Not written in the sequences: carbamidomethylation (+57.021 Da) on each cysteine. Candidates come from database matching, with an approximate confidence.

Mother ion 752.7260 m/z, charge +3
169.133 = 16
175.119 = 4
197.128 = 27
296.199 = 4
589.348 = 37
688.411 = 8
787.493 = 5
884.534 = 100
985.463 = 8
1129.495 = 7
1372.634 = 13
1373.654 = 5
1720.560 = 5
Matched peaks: 175.119 (y1), 589.348 (y5), 688.411 (y6), 787.493 (y7), 884.534 (y8), 985.463 (b9), 1129.495 (b11), 1372.634 (b14), 169.133 (internal PV-28), 197.128 (internal PV), 296.199 (internal PVV)
Leading candidate: IDDALRGEDSGATAPVVPAFVR (prob. 0.90)
Mods: none | Elemental formula: C98H158N28O33 | Theoretical neutral mass: 2255.1546 Da | Precursor mass error: +0.7 ppm | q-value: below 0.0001 | Precursor neutral mass: 2255.156 Da | Residues whose order the peaks leave open: I1-D9, S10-G11, A12-A14, P18-V21

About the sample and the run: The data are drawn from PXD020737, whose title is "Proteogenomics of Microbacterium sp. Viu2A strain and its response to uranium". Sample source (organism): Microbacterium sp. Proteins were proteolysed with trypsin. Analysis was carried out on Q Exactive HF.